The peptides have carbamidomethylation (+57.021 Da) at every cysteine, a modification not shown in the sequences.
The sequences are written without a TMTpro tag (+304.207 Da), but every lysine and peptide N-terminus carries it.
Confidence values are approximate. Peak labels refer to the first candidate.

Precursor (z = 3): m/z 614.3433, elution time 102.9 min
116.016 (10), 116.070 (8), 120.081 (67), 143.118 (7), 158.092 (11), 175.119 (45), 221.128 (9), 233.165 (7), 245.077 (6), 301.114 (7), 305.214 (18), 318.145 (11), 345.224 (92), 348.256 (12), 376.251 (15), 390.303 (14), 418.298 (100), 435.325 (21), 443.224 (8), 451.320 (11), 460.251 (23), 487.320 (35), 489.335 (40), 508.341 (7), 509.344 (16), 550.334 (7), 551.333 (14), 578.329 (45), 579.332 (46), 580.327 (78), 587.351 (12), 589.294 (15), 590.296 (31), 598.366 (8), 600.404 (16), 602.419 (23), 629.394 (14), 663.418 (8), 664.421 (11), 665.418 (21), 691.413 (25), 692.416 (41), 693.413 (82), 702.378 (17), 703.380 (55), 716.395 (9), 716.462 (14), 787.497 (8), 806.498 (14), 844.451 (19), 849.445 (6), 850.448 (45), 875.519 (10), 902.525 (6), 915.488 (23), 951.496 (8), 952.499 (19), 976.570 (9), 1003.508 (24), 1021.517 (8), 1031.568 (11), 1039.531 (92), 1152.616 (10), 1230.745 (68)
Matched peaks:
ion	m/z
b1	418.298
y3	345.224
imm F	120.081
b2	578.329
y1	175.119
b3	691.413
y4	460.251
intact tag	305.214
y6	702.378
y5	589.294
a1	390.303
y1-NH3	158.092
a3	663.418
y4-NH3	443.224
a2	550.334
y7	849.445
Sequences that fit:
#1 LCLISTFLEDGIR	very strong, 99%
Monoisotopic mass: 1840.0089 Da | Mass error: -0.5 ppm | Intensity explained: 32% | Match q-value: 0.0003 | Protein's organism: Rattus norvegicus | Precursor neutral mass: 1840.008 Da | Order not fixed by the main ion series: I4-T6, G11-I12

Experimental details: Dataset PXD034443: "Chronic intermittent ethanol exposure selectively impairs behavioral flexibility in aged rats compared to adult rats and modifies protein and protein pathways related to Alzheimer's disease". The sample derives from Rattus norvegicus. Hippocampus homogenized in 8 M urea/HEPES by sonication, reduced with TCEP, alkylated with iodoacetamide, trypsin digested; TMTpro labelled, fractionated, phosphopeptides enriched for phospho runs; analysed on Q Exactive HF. Sample details: material: hippocampus; time: aged (70 weeks old at start); tmt mix: ethanol gavage and water gavage rats; fraction: 18. The proteins had been digested by trypsin. Instrument of acquisition: Q Exactive HF.